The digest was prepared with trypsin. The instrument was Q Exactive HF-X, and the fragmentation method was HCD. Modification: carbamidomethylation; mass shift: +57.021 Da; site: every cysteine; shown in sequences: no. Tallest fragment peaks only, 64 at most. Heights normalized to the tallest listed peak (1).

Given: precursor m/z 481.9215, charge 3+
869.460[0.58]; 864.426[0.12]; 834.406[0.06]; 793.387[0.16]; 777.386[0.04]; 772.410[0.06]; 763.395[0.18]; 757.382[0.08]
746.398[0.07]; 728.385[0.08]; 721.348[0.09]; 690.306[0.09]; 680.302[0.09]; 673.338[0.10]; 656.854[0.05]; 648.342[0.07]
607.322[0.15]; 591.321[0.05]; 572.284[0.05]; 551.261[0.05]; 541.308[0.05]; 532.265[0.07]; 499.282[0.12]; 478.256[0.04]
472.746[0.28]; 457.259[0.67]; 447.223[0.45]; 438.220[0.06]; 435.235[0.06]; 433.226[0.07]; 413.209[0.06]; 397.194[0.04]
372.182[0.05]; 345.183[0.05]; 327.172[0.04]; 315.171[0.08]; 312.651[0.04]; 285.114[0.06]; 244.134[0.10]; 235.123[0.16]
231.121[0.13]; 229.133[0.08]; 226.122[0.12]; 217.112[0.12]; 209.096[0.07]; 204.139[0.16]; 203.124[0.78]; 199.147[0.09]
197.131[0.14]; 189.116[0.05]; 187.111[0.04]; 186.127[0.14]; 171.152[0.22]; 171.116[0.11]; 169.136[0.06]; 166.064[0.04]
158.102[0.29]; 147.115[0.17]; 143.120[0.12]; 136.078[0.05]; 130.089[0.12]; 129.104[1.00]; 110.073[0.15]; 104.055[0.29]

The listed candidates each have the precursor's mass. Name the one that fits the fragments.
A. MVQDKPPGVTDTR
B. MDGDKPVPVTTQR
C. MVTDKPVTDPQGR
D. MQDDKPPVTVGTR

MVTDKPVTDPQGR, option C. Count of matched b and y ions: 4 for A, 1 for B, 10 for C and 1 for D.

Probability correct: 0.99
Interpreted peaks:
| m/z | ion |
|---|---|
| 203.12 | a(2) |
| 457.26 | y(4) |
| 869.46 | y(8) |
| 104.06 | immonium M |
| 607.32 | y(11)^2+ |
| 231.12 | b(2) |
| 499.28 | y(9)^2+ |
| 673.34 | y(6) |
| 229.13 | y(4)^2+ |
| 648.34 | y(12)-NH3^2+ |
| 435.24 | y(8)^2+ |
| 772.41 | y(7) |
| 413.21 | internal PVTD |
| 345.18 | internal TDK |
| 572.28 | y(5) |
| 656.85 | y(12)^2+ |
| 327.17 | internal TDK-H2O |